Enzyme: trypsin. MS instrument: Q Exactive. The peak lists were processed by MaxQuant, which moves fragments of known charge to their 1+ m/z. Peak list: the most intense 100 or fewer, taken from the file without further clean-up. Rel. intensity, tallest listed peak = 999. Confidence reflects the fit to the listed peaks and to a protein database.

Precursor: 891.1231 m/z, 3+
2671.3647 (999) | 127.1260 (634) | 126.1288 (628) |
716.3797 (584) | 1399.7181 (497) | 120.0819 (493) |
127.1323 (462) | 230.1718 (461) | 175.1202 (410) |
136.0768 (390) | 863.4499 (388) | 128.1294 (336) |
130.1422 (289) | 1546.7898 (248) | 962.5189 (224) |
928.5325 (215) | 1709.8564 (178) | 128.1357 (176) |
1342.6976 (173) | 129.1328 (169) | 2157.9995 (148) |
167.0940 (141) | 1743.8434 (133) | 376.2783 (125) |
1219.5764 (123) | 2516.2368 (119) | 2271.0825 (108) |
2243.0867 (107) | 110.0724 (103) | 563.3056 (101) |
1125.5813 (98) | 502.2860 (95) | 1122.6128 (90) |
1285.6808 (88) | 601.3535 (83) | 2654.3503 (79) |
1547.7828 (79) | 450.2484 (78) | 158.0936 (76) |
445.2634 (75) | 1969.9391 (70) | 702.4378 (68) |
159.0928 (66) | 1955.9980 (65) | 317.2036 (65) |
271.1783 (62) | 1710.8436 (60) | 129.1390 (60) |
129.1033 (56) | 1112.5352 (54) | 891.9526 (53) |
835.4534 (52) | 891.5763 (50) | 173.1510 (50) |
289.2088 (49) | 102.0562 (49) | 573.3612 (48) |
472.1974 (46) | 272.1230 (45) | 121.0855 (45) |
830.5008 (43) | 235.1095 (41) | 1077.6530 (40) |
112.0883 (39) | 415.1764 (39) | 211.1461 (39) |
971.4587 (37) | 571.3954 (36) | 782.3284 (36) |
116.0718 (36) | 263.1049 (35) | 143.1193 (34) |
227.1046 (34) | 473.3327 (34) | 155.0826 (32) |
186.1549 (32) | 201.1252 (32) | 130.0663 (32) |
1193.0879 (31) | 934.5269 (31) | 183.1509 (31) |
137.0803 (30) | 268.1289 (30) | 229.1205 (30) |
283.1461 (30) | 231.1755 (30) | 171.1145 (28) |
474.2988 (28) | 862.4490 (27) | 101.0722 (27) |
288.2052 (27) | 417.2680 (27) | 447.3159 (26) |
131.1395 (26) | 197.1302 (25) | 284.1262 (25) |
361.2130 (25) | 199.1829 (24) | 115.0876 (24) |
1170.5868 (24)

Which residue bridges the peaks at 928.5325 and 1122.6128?
The residue mass of histidine (H) with carbamidomethylation is 194.0804, which matches the gap of 194.0803.

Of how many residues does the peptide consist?
21 residues long.

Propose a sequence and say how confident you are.
[TMT6plex]-SQGVDFVYFGGYH[Carbamidomethyl]PEMGLLLR
Reliability: 90%

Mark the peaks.
101.0722 -> immonium Q; 102.0562 -> immonium E; 110.0724 -> immonium H; 112.0883 -> immonium R-NH3; 120.0819 -> immonium F; 121.0855 -> immonium F iso1; 126.1288 -> reporter ion; 127.1260 -> reporter ion; 127.1323 -> reporter ion; 128.1294 -> reporter ion; 128.1357 -> reporter ion; 129.1328 -> reporter ion; 129.1390 -> reporter ion; 130.1422 -> reporter ion; 131.1395 -> reporter ion; 136.0768 -> immonium Y; 137.0803 -> immonium Y iso1; 143.1193 -> int GL-CO; 158.0936 -> y1-NH3+; 171.1145 -> int GL; 175.1202 -> y1+; 227.1046 -> int PE; 230.1718 -> cleaved tag; 231.1755 -> cleaved tag iso1; 235.1095 -> int DF-CO; 263.1049 -> int DF; 271.1783 -> y2-NH3+; 272.1230 -> int GVD; 288.2052 -> y2+; 289.2088 -> a1+; 317.2036 -> b1+; 415.1764 -> int GYH[Carbamidomethyl]; 417.2680 -> a2+; 445.2634 -> b2+; 472.1974 -> int GGYH[Carbamidomethyl]; 502.2860 -> b3+; 571.3954 -> y5+; 573.3612 -> a4+; 601.3535 -> b4+; 702.4378 -> y6+; 716.3797 -> b5+; 835.4534 -> a6+; 863.4499 -> b6+; 928.5325 -> y8+; 934.5269 -> a7+; 962.5189 -> b7+; 1122.6128 -> y9+; 1125.5813 -> b8+; 1285.6808 -> y10+; 1342.6976 -> y11+; 1399.7181 -> y12+; 1546.7898 -> y13+; 1547.7828 -> y13+ iso1; 1709.8564 -> y14+; 1743.8434 -> b13+; 1955.9980 -> y16+; 1969.9391 -> b15+; 2157.9995 -> b17+; 2243.0867 -> a18+; 2271.0825 -> b18+; 2671.3647 -> prec+

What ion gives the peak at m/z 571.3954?
Ion: y5+. m/z: 571.3954. Corresponds to the last 5 residues (GLLLR), charge 1+.

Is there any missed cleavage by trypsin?
No, none.

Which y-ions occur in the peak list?
y1, y2, y5, y6, y8, y9, y10, y11, y12, y13, y14 and y16.